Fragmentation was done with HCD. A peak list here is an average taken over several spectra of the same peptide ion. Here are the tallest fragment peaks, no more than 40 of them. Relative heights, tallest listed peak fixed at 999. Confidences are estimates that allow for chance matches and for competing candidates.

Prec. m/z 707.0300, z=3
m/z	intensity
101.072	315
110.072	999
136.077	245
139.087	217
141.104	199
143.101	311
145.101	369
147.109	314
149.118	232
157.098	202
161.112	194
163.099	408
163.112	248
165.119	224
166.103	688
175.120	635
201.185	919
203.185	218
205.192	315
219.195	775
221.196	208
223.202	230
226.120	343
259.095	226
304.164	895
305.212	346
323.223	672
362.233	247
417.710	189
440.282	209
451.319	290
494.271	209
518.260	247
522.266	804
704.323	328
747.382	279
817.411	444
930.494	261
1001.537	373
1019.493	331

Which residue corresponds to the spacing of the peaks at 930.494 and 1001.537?
Taking the difference yields 71.043, in agreement with alanine (A), residue mass 71.037.

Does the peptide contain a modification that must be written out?
Yes, modified as follows: an iTRAQ 8-plex tag on the N-terminus and carbamidomethylation on C2.

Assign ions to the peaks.
304.164 → y2
522.266 → b2
175.120 → y1
817.411 → y7
1001.537 → y9
305.212 → whole tag
1019.493 → b7
704.323 → y6
101.072 → imm(Q)
747.382 → b4
930.494 → y8
518.260 → y4
362.233 → b1
494.271 → a2

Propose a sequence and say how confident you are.
(itraq8)-GC(cam)PQSGQVAIIADVDER (near certain, 99%)

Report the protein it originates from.
Phytase AppA (appA, P07102), residues 98 to 114.

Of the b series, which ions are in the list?
b1, b2, b4 and b7.